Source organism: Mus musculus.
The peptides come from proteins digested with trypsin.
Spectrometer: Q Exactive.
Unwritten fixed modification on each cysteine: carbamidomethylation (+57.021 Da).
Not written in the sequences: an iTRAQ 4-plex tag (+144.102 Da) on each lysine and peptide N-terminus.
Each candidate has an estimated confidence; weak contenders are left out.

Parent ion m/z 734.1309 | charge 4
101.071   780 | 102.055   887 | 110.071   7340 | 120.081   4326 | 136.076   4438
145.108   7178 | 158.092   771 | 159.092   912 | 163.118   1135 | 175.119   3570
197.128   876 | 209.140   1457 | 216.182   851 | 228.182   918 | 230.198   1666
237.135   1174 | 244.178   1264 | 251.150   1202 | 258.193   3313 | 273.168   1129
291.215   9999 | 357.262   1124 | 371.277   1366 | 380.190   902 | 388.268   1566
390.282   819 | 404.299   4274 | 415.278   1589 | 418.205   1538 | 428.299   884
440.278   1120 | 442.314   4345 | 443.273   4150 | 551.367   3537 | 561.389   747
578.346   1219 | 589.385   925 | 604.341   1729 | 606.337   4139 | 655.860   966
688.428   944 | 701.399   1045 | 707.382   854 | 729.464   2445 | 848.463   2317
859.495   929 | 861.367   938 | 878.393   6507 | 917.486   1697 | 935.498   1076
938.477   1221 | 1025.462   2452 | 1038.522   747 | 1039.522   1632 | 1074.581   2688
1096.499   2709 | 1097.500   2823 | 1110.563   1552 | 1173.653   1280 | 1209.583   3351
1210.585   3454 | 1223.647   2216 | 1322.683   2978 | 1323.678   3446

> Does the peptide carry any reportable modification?
No, none to report.

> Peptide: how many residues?
It has 23 residues.

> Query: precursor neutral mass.
From (m/z − 1.00728) × 4 we get 2932.494 Da.

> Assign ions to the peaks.
101.071 imm Q, 102.055 imm E, 110.071 imm H, 120.081 imm F, 136.076 imm Y, 145.108 tag ion, 209.140 internal HV-CO, 237.135 internal HV, 251.150 internal LH, 273.168 b1, 291.215 y1, 380.190 internal ELH, 404.299 y2, 415.278 a3, 443.273 b3, 551.367 y3, 578.346 a4, 606.337 b4, 655.860 y10²⁺, 688.428 y4, 848.463 b6, 859.495 y6, 917.486 b7-H2O, 935.498 b7, 1074.581 y8, 1173.653 y9

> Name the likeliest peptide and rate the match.
1. QGLYELSANNFELHVSQGNHFIK, probability 99%

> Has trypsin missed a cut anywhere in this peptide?
None present.

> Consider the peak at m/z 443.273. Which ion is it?
m/z 443.273, ion b3, the first 3 residues (QGL), charge 1+.

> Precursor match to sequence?
The error is -4.4 ppm relative to the theoretical m/z of 734.1342.

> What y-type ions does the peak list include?
y1, y2, y3, y4, y6, y8, y9 and y10.